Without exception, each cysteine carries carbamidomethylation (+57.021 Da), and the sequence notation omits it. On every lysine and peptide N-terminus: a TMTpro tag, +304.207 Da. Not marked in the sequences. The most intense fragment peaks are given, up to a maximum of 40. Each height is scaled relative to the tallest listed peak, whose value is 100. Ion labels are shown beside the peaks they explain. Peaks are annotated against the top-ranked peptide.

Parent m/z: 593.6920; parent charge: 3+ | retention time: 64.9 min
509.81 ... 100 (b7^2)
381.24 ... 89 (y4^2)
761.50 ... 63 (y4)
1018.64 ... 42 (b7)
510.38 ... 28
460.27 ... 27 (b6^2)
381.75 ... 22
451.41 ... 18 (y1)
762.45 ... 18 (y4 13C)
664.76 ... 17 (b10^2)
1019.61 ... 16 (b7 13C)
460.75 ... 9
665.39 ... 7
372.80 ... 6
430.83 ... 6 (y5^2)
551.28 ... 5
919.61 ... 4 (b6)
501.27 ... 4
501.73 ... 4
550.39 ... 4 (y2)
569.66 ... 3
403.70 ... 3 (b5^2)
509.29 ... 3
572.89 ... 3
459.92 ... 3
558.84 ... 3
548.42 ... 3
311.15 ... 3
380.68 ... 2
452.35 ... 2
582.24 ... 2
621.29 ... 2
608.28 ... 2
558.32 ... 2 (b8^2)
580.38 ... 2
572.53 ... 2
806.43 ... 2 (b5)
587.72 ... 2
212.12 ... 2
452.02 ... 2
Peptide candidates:
1) TGTNQLVPNVK [0.99]
Mods: only the fixed ones
Molecular formula: C66[13C]14H137N17[15N]4O23
Calculated mass: 1778.0547 Da
Explained intensity: 76%
Bonds covered: 6 of 10
Protein match: Uncharacterized protein (KY5_6637c, A0A291QJN8)
Residues: 284-294
Organism: Streptomyces formicae
Observed mass: 1778.054 Da
Residues whose order the peaks leave open: T1-Q5

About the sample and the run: Derived from Streptomyces formicae. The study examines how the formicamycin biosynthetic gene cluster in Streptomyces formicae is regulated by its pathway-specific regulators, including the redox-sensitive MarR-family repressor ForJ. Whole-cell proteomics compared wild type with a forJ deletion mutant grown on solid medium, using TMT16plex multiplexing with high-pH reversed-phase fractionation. Experimental condition: material: whole-cell biomass; medium: SFM agar; time: 5 days growth. Protease for the digest: trypsin. Acquired on Orbitrap Eclipse with CID. The fragment scans are low resolution (about ±0.5 m/z).